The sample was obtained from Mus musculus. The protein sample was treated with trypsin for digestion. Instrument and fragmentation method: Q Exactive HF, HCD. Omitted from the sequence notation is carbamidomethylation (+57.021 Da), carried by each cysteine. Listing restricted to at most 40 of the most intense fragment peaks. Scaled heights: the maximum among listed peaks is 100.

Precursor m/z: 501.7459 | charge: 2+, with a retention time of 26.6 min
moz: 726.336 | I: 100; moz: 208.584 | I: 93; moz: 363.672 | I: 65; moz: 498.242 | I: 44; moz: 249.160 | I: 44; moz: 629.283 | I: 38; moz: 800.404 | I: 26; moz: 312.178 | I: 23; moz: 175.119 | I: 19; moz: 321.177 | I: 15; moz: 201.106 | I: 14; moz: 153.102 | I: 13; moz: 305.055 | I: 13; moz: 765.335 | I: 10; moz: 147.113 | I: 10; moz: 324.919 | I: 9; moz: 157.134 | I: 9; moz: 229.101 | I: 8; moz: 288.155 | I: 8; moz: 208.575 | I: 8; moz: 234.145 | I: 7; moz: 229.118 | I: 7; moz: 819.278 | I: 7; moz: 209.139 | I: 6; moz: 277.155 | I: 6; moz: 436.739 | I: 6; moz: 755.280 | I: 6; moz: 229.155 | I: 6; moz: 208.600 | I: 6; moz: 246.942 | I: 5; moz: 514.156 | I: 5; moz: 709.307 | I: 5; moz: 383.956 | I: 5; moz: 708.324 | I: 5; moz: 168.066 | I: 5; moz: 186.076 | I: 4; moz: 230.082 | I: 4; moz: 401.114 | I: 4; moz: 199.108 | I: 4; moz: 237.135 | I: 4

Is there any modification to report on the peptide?
Modifications to report: none.

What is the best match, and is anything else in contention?
- IYPMGEHR [0.98]

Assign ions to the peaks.
y(1) 175.12
internal PM-CO 201.11
internal PM 229.10
a(2) 249.16
b(2) 277.16
y(2) 312.18
y(6)(2+) 363.67
y(4) 498.24
y(5) 629.28
y(6)-H2O 708.32
y(6)-NH3 709.31
y(6) 726.34

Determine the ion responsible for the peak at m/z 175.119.
m/z 175.119 is labelled y(1), which refers to the last residue (R), charge 1+.

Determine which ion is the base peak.
m/z 726.336 is assigned as y(6), that is, the last 6 residues (PMGEHR), charge 1+.